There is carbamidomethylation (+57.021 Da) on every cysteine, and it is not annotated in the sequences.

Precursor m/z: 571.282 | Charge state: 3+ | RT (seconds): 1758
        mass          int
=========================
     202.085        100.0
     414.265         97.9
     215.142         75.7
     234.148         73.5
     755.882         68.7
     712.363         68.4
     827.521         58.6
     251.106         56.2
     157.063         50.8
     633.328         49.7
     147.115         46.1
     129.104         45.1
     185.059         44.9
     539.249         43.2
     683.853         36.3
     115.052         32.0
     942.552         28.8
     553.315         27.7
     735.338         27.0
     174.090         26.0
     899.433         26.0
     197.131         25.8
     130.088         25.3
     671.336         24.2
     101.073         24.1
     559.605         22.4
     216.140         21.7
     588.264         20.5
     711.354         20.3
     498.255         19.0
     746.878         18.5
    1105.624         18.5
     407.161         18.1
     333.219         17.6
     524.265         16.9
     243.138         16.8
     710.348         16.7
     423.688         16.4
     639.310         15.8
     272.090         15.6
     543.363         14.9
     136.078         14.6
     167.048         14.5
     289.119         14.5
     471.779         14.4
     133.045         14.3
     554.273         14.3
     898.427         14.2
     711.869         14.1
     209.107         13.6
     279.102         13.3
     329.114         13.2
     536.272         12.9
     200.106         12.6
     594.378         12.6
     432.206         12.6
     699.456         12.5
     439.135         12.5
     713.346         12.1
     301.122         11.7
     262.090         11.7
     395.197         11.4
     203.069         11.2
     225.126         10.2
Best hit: SNSGTCYN(+0.98)QRPIVSK - 0.99
PTMs: deamidation on N8
Calculated mass: 1710.7995 Da
Share of listed intensity explained: 68%
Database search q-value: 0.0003
Organism: Carnobacterium divergens
Identified fragments: 202.085 = b2+ | 414.265 = y7++ | 215.142 = y4-NH3++ | 234.148 = y2+ | 755.882 = y13++ | 712.363 = y12++ | 827.521 = y7+ | 251.106 = int YN(+0.98)-CO | 633.328 = y10++ | 147.115 = y1+ | 129.104 = y1-H2O+ | 185.059 = b2-NH3+ | 683.853 = y11++ | 942.552 = y8+ | 553.315 = y9++ | 174.090 = a2+ | 130.088 = y1-NH3+ | 101.073 = immonium Q | 216.140 = y2-H2O+ | 746.878 = y13-H2O++ | 1105.624 = y9+ | 407.161 = int YN(+0.98)Q | 333.219 = y3+ | 272.090 = b3-NH3+ | 543.363 = y5+ | 136.078 = immonium Y | 289.119 = b3+ | 471.779 = y8++ | 133.045 = immonium C(cam) | 279.102 = int YN(+0.98) | 329.114 = b4-NH3+ | 699.456 = y6+ | 439.135 = int CYN(+0.98) | 262.090 = int TC

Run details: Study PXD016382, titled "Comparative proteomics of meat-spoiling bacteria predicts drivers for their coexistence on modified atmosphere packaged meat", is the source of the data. Conditions of this sample: material: bacterial cells; medium: meat simulation medium; time: exponential growth phase. Proteolysis: trypsin. Setup: Q Exactive HF-X, HCD.